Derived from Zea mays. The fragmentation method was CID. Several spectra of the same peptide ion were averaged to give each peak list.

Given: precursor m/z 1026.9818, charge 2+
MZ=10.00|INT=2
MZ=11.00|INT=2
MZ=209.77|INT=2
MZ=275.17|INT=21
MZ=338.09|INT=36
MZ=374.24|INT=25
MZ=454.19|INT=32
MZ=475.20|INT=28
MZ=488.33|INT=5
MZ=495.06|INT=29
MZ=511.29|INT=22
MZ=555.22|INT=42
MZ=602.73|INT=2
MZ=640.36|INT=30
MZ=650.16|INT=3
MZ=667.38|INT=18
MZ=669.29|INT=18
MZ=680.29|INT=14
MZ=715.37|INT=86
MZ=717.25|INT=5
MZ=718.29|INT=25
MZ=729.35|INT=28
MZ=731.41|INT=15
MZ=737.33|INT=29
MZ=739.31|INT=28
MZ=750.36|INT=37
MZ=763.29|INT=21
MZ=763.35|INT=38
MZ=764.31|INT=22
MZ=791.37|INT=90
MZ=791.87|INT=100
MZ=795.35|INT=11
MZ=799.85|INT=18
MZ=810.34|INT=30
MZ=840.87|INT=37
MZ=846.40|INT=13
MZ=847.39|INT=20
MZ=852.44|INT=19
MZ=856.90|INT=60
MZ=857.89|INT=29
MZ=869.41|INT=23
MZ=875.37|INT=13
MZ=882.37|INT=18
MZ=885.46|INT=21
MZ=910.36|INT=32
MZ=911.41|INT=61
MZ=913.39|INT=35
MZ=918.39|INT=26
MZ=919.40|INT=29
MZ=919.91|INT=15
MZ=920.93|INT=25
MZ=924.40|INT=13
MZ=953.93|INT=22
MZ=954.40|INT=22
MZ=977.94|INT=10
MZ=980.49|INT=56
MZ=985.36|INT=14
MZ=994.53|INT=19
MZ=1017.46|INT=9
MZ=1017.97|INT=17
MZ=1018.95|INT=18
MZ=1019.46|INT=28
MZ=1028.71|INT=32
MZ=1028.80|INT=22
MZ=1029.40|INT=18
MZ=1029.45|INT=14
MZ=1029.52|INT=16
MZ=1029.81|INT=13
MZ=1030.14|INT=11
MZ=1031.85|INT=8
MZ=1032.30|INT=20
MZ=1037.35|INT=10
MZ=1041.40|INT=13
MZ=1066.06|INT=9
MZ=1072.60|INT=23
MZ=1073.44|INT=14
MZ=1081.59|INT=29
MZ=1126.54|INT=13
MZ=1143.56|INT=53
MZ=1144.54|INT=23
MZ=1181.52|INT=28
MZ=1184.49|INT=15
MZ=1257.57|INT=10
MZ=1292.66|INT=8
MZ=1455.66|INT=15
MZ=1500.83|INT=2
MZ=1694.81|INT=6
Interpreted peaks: 275.17 is y3+, 374.24 is y4+, 454.19 is b4-H2O+, 511.29 is y5+, 715.37 is y7+, 763.29 is b7+, 791.37 is y14++, 791.87 is y14++ 13C, 847.39 is y15-NH3++, 852.44 is y8+, 910.36 is b8+, 911.41 is y16-NH3++, 918.39 is b16++, 919.91 is y16++, 953.93 is b17++, 980.49 is y9+, 1017.97 is parent-H2O++, 1073.44 is b9+, 1126.54 is y10-NH3+, 1143.56 is y10+, 1184.49 is b10-NH3+
Likeliest peptide: VDQEGAYFYQHGFHVGAK
Estimated confidence: very strong, 99%
Also possible: -
Modified residues: none | Formula: C95H129N25O27 | Calculated mass: 2051.9490 Da | Explained intensity: 37% | Bonds covered: 12 of 17